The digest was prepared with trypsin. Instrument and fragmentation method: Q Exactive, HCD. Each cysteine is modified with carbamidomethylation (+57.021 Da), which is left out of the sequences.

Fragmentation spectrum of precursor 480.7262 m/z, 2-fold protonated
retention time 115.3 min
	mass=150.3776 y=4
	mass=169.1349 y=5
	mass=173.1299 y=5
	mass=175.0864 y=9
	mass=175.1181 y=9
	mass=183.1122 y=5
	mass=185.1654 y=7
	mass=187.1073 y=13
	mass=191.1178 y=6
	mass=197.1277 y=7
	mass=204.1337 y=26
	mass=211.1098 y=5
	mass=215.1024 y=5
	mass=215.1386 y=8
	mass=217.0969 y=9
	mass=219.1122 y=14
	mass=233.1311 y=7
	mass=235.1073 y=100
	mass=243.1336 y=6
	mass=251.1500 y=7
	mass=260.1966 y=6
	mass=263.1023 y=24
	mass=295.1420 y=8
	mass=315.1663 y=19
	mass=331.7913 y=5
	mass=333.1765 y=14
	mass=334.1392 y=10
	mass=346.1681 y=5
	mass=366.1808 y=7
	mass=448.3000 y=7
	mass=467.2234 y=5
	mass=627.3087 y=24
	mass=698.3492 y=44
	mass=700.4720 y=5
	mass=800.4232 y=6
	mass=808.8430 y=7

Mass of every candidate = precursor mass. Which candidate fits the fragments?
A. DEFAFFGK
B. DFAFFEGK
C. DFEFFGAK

DFAFFEGK (B). Per candidate, the matched b and y ions number 1 for A, 6 for B and 2 for C.

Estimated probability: 95%
Identified fragments: y2-NH3 187.1073, internal FA-CO 191.1178, y2 204.1337, internal FA 219.1122, a2 235.1073, b2 263.1023, internal FF 295.1420, y3-H2O 315.1663, y3 333.1765, b3 334.1392, internal FAF 366.1808, y5 627.3087, y6 698.3492